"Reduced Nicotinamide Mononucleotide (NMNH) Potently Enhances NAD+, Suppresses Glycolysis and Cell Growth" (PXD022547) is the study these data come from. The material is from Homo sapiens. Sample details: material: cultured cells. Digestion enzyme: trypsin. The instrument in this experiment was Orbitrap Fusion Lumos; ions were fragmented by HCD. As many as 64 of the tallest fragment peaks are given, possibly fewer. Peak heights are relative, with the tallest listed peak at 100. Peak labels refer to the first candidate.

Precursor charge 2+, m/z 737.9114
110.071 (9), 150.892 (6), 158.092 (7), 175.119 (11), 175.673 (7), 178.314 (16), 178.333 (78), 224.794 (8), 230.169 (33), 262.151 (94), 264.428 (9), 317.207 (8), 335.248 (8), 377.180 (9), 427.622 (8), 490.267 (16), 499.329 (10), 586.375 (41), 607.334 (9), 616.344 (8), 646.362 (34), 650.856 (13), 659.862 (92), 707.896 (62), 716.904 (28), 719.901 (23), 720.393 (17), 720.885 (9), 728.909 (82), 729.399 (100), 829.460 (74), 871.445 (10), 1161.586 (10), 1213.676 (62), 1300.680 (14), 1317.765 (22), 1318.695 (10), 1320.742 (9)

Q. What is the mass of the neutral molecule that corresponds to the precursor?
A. 1473.808 Da. Working: subtract the proton mass 1.00728 from the m/z, then multiply by 2.

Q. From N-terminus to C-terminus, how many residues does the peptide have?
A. 10 residues long.

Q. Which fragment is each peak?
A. y1 +R at 175.12; y2 +S at 262.15; y3 +D at 377.18; y5 +LR at 646.36; b3 +LK[TMT6plex]D at 586.38; b5 +QD at 829.46; b8 +LRD at 1213.68; b8²⁺ at 607.33; b9²⁺ +S at 650.86; y1-NH3 at 158.09; y7-H2O at 871.45; prec-H2O²⁺ at 728.91; prec-NH3²⁺ at 729.40; whole tag at 230.17

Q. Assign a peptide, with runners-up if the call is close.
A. LK[TMT6plex]DQDLRDSR (98%)

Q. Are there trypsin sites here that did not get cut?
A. 2 in total, after K2 and R7.